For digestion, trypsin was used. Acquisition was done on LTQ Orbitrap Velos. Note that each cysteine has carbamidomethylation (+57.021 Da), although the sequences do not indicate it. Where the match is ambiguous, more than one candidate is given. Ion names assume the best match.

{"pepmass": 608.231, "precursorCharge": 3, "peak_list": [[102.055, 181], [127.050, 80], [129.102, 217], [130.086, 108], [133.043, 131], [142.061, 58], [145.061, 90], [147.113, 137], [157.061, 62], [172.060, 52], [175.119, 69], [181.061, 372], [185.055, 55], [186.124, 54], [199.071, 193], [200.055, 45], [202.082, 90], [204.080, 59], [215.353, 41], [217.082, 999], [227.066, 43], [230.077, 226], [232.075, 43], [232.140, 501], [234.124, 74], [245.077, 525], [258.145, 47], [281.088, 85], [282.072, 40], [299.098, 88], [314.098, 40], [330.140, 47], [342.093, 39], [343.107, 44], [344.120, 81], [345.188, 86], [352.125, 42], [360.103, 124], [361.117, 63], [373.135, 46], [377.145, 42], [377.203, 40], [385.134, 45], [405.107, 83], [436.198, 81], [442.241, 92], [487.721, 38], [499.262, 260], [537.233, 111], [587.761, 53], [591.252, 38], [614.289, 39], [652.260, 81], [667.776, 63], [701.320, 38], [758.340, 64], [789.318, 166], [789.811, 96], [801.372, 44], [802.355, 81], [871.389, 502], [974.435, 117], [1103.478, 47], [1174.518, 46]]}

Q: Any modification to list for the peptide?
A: Modifications to report: none.

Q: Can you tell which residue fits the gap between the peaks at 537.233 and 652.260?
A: The residue mass of aspartate (D) is 115.027, which matches the gap of 115.027.

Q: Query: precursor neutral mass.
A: 1821.671 Da = 3 × (m/z − 1.00728).

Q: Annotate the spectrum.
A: 147.113 y1 +K, 377.203 y3 +TE, 537.233 y4 +C, 652.260 y5 +D, 789.318 y6 +H, 974.435 y8 +GK, 487.721 y8(2+), 1103.478 y9 +E, 1174.518 y10 +A, 587.761 y10(2+), 667.776 y11(2+) +C, 789.811 y13(2+) +DE, 245.077 b2 +DE, 360.103 b3 +D, 129.102 y1-H2O, 130.086 y1-NH3, 258.145 y2-H2O, 227.066 b2-H2O, 342.093 b3-H2O, 217.082 a2, 343.107 internal ECA-H2O, 361.117 internal ECA, 405.107 internal DEC, 102.055 immonium E, 133.043 immonium C(cam)

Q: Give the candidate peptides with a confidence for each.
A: DEDECAEGKHDCTEK
Confidence: 0.99

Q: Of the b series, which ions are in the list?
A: b2 and b3.

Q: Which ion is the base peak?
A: m/z 217.082 is a2: the first 2 residues (DE), charge 1+, minus CO.